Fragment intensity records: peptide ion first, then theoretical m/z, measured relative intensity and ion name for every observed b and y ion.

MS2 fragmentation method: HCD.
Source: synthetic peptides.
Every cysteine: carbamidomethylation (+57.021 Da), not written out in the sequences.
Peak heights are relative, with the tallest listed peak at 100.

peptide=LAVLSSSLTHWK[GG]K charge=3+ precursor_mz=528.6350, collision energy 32
[1300.701:5] (y10)
[1187.617:27] (y9)
[1100.585:13] (y8)
[1013.553:12] (y7)
[926.521:9] (y6)
[813.437:27] (y5)
[735.907:25] (y12 2+)
[712.389:22] (y4)
[700.388:48] (y11 2+)
[650.854:79] (y10 2+)
[594.312:100] (y9 2+)
[575.330:22] (y3)
[550.796:25] (y8 2+)
[507.280:10] (y7 2+)
[463.764:2] (y6 2+)
[407.222:3] (y5 2+)
[397.281:1] (b4)
[389.251:13] (y2)
[356.698:2] (y4 2+)
[284.197:22] (b3)
[185.128:67] (b2)
[147.113:13] (y1)

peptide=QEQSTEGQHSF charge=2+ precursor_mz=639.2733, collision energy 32
[1149.481:10] (y10)
[1020.438:26] (y9)
[892.380:100] (y8)
[805.348:61] (y7)
[760.311:4] (b7)
[704.300:51] (y6)
[575.257:78] (y5)
[556.734:12] (b10 2+)
[518.236:6] (y4)
[510.723:3] (y9 2+)
[473.199:3] (b4)
[403.177:3] (y7 2+)
[390.177:92] (y3)
[386.167:16] (b3)
[258.108:50] (b2)
[253.118:17] (y2)
[166.086:8] (y1)

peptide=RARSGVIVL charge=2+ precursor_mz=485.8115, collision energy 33
[839.521:2] (b8)
[814.515:7] (y8)
[743.477:1] (y7)
[740.453:18] (b7)
[627.369:8] (b6)
[528.300:1] (b5)
[420.264:100] (b8 2+)
[384.247:3] (b3)
[370.730:100] (b7 2+)
[314.188:26] (b6 2+)
[264.654:6] (b5 2+)
[236.143:7] (b4 2+)
[231.170:42] (y2)
[132.102:19] (y1)

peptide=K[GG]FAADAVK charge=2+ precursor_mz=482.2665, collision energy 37
[721.388:72] (y7)
[718.352:13] (b6)
[647.315:12] (b5)
[574.320:100] (y6)
[532.288:8] (b4)
[503.282:26] (y5)
[432.245:22] (y4)
[317.218:39] (y3)
[246.181:31] (y2)
[147.113:97] (y1)

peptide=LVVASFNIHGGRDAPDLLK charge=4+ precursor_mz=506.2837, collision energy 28
[1178.628:2] (y11)
[1041.569:2] (y10)
[905.484:2] (y17 2+)
[855.950:59] (y16 2+)
[820.431:100] (y15 2+)
[776.915:26] (y14 2+)
[703.381:35] (y13 2+)
[656.398:4] (y6)
[646.359:12] (y12 2+)
[637.015:4] (y18 3+)
[603.992:73] (y17 3+)
[589.817:28] (y11 2+)
[585.361:1] (y5)
[570.969:63] (y16 3+)
[547.290:61] (y15 3+)
[521.288:12] (y10 2+)
[518.279:15] (y14 3+)
[492.777:1] (y9 2+)
[479.925:1] (b14 3+)
[469.256:3] (y13 3+)
[383.265:2] (b4)
[373.281:8] (y3)
[312.228:4] (b3)
[260.197:3] (y2)
[213.160:44] (b2)
[147.113:9] (y1)

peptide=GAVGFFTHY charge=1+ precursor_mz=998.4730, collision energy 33
[941.452:1] (y8)
[870.414:9] (y7)
[817.399:17] (b8)
[771.346:18] (y6)
[714.325:7] (y5)
[680.340:6] (b7)
[579.293:5] (b6)
[567.256:21] (y4)
[432.224:11] (b5)
[420.188:42] (y3)
[319.140:100] (y2)
[285.156:10] (b4)
[228.134:5] (b3)

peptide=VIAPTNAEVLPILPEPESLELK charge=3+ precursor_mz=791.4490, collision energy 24
[1364.767:8] (y12)
[1331.793:11] (b13)
[1267.714:2] (y11)
[1218.709:14] (b12)
[1154.630:7] (y10)
[1105.625:2] (b11)
[1041.546:100] (y9)
[1008.572:22] (b10)
[944.494:4] (y8)
[895.488:8] (b9)
[815.451:28] (y7)
[796.420:5] (b8)
[682.887:15] (y12 2+)
[577.819:16] (y10 2+)
[521.277:54] (y9 2+)
[408.229:3] (y7 2+)
[284.197:6] (b3)
[260.197:4] (y2)
[213.160:5] (b2)
[147.113:3] (y1)

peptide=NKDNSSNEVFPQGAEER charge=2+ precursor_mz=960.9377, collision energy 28
[1678.730:6] (y15)
[1563.703:5] (y14)
[1449.661:5] (y13)
[1362.628:9] (y12)
[1360.613:3] (b12)
[1275.596:7] (y11)
[1161.553:8] (y10)
[1135.501:35] (b10)
[1032.511:18] (y9)
[988.433:24] (b9)
[933.442:57] (y8)
[903.916:10] (y16 2+)
[889.365:8] (b8)
[786.374:100] (y7)
[760.322:4] (b7)
[689.321:3] (y6)
[646.279:3] (b6)
[561.263:12] (y5)
[559.247:5] (b5)
[504.241:4] (y4)
[472.215:3] (b4)
[433.204:6] (y3)
[358.172:10] (b3)
[304.162:8] (y2)
[243.145:9] (b2)
[175.119:8] (y1)

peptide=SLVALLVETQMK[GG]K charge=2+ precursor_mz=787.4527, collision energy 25
[1274.714:30] (y10)
[1203.677:37] (y9)
[1090.593:77] (y8)
[977.508:100] (y7)
[878.440:75] (y6)
[825.508:14] (b8)
[749.397:32] (y5)
[696.465:21] (b7)
[687.395:21] (y11 2+)
[648.350:13] (y4)
[637.860:20] (y10 2+)
[602.342:7] (y9 2+)
[597.397:49] (b6)
[520.291:12] (y3)
[484.313:43] (b5)
[389.251:8] (y2)
[371.229:37] (b4)
[300.192:30] (b3)
[201.123:23] (b2)
[147.113:21] (y1)

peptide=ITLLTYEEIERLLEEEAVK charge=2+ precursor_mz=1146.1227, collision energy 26
[1975.027:45] (b16)
[1850.938:31] (y15)
[1845.984:52] (b15)
[1749.891:21] (y14)
[1716.942:76] (b14)
[1587.899:100] (b13)
[1474.815:34] (b12)
[1457.785:31] (y12)
[1361.731:38] (b11)
[1328.742:24] (y11)
[1205.630:21] (b10)
[1089.581:21] (y18 2+)
[1086.615:28] (y9)
[1073.070:24] (b18 2+)
[1023.536:59] (b17 2+)
[988.017:72] (b16 2+)
[982.515:28] (y16 2+)
[930.514:21] (y8)
[925.973:34] (y15 2+)
[923.496:55] (b15 2+)
[794.453:34] (b13 2+)
[737.911:24] (b12 2+)
[704.346:55] (y6)
[681.369:34] (b11 2+)
[575.304:59] (y5)
[446.261:48] (y4)
[317.218:52] (y3)
[246.181:45] (y2)
[147.113:28] (y1)

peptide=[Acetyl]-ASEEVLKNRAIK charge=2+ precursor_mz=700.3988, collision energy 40
[1286.743:4] (y11)
[1199.711:6] (y10)
[1140.601:3] (b10)
[1070.668:29] (y9)
[1069.564:3] (b9)
[941.625:49] (y8)
[842.557:100] (y7)
[729.473:82] (y6)
[643.875:3] (y11 2+)
[627.346:1] (b11 2+)
[601.378:93] (y5)
[570.804:4] (b10 2+)
[558.241:10] (b5)
[535.285:19] (b9 2+)
[487.335:16] (y4)
[471.316:7] (y8 2+)
[459.172:68] (b4)
[421.782:9] (y7 2+)
[365.240:6] (y6 2+)
[331.234:9] (y3)
[330.130:84] (b3)
[260.197:10] (y2)
[201.087:64] (b2)
[147.113:29] (y1)

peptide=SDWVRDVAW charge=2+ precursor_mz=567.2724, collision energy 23
[931.478:12] (y7)
[929.448:100] (b8)
[858.410:37] (b7)
[759.342:3] (b6)
[745.399:13] (y6)
[646.331:12] (y5)
[644.315:3] (b5)
[488.214:2] (b4)
[466.243:13] (y7 2+)
[465.227:7] (b8 2+)
[429.709:3] (b7 2+)
[389.146:7] (b3)
[276.134:30] (y2)
[205.097:58] (y1)
[203.066:7] (b2)

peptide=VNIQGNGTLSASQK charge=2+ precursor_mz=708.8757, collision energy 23
[1270.639:2] (b13)
[1203.633:19] (y12)
[1142.580:2] (b12)
[1090.549:55] (y11)
[1055.548:4] (b11)
[984.511:3] (b10)
[962.490:100] (y10)
[905.469:16] (y9)
[897.479:4] (b9)
[791.426:24] (y8)
[784.395:3] (b8)
[734.404:8] (y7)
[683.347:3] (b7)
[659.341:17] (y13 2+)
[633.357:11] (y6)
[626.326:7] (b6)
[602.320:81] (y12 2+)
[545.778:18] (y11 2+)
[520.273:22] (y5)
[512.283:5] (b5)
[455.261:26] (b4)
[433.241:12] (y4)
[362.203:19] (y3)
[327.203:39] (b3)
[275.171:5] (y2)
[214.119:78] (b2)
[147.113:6] (y1)